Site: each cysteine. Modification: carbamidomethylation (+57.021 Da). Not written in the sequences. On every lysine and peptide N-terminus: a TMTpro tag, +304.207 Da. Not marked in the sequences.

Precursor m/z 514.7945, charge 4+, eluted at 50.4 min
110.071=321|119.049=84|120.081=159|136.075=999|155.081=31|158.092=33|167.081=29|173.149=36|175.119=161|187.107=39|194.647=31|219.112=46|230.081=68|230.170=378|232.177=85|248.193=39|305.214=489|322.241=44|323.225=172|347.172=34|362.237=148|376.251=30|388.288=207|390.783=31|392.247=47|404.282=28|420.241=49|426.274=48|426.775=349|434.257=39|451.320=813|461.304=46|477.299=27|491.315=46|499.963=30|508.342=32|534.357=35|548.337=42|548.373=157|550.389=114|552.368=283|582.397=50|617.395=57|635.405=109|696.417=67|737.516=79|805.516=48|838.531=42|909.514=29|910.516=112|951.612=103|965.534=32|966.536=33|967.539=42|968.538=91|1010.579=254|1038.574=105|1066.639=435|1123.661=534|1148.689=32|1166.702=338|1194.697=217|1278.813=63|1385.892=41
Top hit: KDVDGAYM(+15.99)TK
P(correct): 99%
Calculated mass: 2055.1492 Da; Error: -0.2 ppm; Intensity explained: 54%; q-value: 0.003; From protein: Keratin, type II cytoskeletal 1 (KRT1, P04264); Organism: Homo sapiens; Order not fixed by the main ion series: Y7-M8
Assigned peaks: 136.08 -> imm Y, 305.21 -> whole tag, 426.78 -> b2^2+, 451.32 -> y1, 534.36 -> y2-H2O, 552.37 -> y2, 635.41 -> y3-CH4SO, 737.52 -> b1, 951.61 -> b3, 1066.64 -> b4, 1123.66 -> b5, 1166.70 -> a6, 1194.70 -> b6

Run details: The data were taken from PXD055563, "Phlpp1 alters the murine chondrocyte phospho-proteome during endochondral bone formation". Organism of origin: Mus musculus. Recorded for this sample: material: chondrocytes; extract: total protein (unenriched); fraction: 08. The sample was digested using trypsin. The mass spectrometer was Orbitrap Fusion Lumos.